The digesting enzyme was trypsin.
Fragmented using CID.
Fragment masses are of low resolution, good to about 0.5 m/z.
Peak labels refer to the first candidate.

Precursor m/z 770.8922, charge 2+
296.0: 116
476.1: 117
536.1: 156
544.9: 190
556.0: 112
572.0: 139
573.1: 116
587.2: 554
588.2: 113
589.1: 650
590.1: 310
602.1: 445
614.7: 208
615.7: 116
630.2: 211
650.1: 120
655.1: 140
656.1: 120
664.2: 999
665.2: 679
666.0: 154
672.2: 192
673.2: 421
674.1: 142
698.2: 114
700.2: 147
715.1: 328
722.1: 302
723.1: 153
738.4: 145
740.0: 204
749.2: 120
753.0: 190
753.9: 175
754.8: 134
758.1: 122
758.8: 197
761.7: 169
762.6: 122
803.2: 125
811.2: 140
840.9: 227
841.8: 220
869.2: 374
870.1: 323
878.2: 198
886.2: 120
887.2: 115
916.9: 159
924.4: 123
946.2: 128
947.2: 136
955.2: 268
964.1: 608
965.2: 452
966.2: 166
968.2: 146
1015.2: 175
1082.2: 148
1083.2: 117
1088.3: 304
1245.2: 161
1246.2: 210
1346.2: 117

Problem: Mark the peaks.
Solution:
mz,ion
536.1,y4
722.1,y6
869.2,y7
968.2,y8
1082.2,y9
1245.2,y10
673.2,y11²⁺
296.0,b3
672.2,b6
556.0,b5-NH3
655.1,b6-NH3
761.7,p-H2O²⁺
723.1,y6 M+1
1083.2,y9 M+1

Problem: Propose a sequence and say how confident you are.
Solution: PVVYNVFGEFQNK, probability 0.99

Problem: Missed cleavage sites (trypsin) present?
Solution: No, none.

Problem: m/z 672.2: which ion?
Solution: m/z 672.2 is labelled b6, which refers to the first 6 residues (PVVYNV), charge 1+.

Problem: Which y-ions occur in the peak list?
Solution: y4, y6, y7, y8, y9, y10 and y11.